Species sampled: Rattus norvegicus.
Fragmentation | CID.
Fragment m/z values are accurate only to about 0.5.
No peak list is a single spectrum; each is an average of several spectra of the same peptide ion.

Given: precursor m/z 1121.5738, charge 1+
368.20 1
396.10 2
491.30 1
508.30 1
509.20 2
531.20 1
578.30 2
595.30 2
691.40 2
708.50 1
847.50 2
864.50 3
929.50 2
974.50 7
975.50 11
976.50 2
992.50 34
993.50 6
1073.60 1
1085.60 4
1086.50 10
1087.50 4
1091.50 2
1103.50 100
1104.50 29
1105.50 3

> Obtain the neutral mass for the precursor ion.
The calculation (m/z − 1.00728) × 1 returns 1120.567 Da.

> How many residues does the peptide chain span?
Number of residues: 9.

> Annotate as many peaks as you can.
- y7, 864.50
- y8 +Q, 992.50
- y8-NH3, 975.50
- b5-H2O, 509.20
- precursor-H2O, 1103.50
- y8-NH3 iso1, 976.50
- y8 iso1, 993.50

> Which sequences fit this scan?
1) EQGVLSFWR, probability 99%